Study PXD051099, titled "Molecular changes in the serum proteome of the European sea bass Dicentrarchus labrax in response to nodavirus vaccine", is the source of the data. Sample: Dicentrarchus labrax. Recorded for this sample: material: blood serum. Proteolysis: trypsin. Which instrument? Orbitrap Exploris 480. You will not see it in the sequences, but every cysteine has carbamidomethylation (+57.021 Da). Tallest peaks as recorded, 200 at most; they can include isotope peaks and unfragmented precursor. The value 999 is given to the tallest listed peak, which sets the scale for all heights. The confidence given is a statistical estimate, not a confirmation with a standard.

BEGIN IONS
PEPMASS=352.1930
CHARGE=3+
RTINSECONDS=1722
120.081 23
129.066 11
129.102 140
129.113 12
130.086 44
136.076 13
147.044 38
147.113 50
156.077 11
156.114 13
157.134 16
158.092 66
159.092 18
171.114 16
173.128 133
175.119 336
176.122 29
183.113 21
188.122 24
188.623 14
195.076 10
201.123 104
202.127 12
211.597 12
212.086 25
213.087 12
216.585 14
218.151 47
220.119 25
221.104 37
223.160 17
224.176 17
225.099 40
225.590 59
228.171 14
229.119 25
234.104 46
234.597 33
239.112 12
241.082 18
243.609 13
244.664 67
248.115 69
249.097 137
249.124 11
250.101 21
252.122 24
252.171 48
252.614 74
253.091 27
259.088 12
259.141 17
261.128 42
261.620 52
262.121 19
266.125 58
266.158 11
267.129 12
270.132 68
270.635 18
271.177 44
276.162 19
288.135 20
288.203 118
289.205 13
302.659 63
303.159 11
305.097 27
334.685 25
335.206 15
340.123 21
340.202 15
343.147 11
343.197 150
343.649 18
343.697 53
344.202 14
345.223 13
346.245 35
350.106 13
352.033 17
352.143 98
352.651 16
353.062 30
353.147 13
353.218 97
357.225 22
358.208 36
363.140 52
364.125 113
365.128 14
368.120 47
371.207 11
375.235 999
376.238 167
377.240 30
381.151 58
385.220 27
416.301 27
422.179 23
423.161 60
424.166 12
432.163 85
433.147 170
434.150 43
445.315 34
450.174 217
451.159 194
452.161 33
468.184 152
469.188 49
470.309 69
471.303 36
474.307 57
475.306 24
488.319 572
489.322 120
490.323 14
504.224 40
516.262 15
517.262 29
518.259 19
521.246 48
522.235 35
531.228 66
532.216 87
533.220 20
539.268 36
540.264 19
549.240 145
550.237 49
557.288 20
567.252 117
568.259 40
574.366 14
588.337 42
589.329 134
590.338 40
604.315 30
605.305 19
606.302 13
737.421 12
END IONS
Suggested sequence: QHDSVLSLR
ID confidence: firm
Modified residues: none; Formula: C44H75N15O15; Theoretical neutral mass: 1053.5567 Da; Mass error: +0.4 ppm; Explained intensity: 58%; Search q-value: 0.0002; Protein: Beta-2-glycoprotein 1 (A0A8P4FW50); Location: 164-172; Neutral mass: 1053.557 Da; Order not shown by the fragments: Q1-H2
Ions assigned:
  375.235 y3
  488.319 y4
  175.119 y1
  450.174 b4-H2O
  451.159 b4-NH3
  376.238 y3 M+1
  468.184 b4
  549.240 b5-H2O
  249.097 b2-NH3
  173.128 LS-CO internal
  489.322 y4 M+1
  288.203 y2
  567.252 b5
  364.125 b3-NH3
  201.123 LS internal
  470.309 y4-H2O
  248.115 b2-H2O
  244.664 y4²⁺
  158.092 y1-NH3
  225.590 b4-H2O²⁺
  381.151 b3
  266.125 b2
  363.140 b3-H2O
  469.188 b4 M+1
  271.177 y2-NH3
  568.259 b5 M+1
  225.099 HD-CO internal
  358.208 y3-NH3
  452.161 b4-NH3 M+1
  234.597 b4²⁺
  377.240 y3 M+2
  176.122 y1 M+1
  253.091 HD internal
  188.122 y3²⁺
  357.225 y3-H2O
  340.123 HDS internal
  250.101 b2-NH3 M+1
  183.113 LS-H2O internal
  365.128 b3-NH3 M+1
  490.323 y4 M+2
  289.205 y2 M+1
  129.113 Imm-R
  202.127 LS internal M+1
  267.129 b2 M+1